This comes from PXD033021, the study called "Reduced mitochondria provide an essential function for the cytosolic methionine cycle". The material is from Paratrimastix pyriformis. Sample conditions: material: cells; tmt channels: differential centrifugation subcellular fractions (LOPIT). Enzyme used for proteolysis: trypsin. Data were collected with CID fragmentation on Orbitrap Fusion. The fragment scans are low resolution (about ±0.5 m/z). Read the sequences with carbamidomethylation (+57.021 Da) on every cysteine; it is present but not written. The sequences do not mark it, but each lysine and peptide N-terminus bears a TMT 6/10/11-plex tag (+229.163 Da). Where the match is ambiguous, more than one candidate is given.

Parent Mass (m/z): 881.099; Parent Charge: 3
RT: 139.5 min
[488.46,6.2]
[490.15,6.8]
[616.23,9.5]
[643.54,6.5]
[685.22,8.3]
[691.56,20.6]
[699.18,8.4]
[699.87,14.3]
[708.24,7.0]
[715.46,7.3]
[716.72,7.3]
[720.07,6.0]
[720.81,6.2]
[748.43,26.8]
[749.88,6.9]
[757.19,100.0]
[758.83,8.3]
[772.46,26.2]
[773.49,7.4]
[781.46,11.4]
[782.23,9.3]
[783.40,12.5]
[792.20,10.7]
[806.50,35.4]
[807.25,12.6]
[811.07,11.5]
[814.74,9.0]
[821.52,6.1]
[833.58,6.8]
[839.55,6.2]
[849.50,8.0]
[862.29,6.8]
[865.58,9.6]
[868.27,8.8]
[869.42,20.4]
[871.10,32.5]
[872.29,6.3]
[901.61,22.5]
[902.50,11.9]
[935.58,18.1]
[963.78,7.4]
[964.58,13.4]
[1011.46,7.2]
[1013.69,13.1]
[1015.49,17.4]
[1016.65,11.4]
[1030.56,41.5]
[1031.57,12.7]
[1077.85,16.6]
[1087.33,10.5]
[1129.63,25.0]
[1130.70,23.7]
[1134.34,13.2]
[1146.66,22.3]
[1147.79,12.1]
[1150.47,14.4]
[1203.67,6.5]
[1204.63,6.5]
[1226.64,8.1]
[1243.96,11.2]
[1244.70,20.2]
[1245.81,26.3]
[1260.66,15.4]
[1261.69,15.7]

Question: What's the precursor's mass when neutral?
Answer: Neutral mass: 2640.275 Da; formula: (m/z − 1.00728) × 3.

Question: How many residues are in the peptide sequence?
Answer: Length: 21 residues.

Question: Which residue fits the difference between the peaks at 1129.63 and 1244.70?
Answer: The interval measures 115.07 and matches aspartate (D), residue mass 115.03.

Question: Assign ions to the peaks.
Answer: 757.19 = b11²⁺, 1030.56 = y9, 806.50 = b12²⁺, 871.10 = b13²⁺, 748.43 = y14²⁺, 772.46 = y7, 1129.63 = y10, 901.61 = y8, 1146.66 = b7, 691.56 = y12²⁺, 1244.70 = y11, 935.58 = b14²⁺, 1015.49 = b6, 1077.85 = b17²⁺, 1260.66 = b9, 1134.34 = b18²⁺, 1013.69 = b16²⁺, 1031.57 = y9 13C, 1147.79 = b7 13C, 902.50 = y8 13C, 1016.65 = b6 13C, 781.46 = b4, 1226.64 = y11-H2O, 773.49 = y7 13C, 715.46 = y6, 1011.46 = y18²⁺, 1203.67 = b8, 488.46 = y4, 720.07 = y13²⁺

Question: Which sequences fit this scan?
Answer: LFMCSFMGGHDVEEGVQILSR (99%)

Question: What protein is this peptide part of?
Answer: Acetyl-CoA synthetase (PAPYR_1269, A0ABQ8UX06), residues 541 to 561.